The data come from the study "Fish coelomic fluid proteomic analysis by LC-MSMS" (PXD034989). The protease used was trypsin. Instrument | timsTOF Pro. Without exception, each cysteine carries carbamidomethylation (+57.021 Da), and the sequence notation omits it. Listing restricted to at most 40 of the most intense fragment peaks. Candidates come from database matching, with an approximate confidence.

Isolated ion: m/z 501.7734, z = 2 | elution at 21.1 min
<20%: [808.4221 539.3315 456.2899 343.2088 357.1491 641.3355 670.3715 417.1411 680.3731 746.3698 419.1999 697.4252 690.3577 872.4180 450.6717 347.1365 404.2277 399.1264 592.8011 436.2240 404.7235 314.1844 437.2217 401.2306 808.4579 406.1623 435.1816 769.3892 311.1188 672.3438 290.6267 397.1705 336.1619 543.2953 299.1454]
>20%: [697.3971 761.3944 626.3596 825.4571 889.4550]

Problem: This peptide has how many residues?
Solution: The peptide has 9 residues.

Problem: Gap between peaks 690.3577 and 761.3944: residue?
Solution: It works out to 71.0367, which fits alanine (A) (residue mass 71.0371).

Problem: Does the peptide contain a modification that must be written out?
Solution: Modified: yes (oxidation on M5).

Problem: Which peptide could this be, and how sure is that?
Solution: IQASM[Oxidation]IAPR
Confidence: high

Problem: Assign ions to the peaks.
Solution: 343.2088 y3 | 456.2899 y4 | 690.3577 y6 | 761.3944 y7 | 889.4550 y8 | 539.3315 y5-CH4SO | 626.3596 y6-CH4SO | 672.3438 y6-H2O | 697.3971 y7-CH4SO | 825.4571 y8-CH4SO | 872.4180 y8-NH3 | 436.2240 y8-H2O++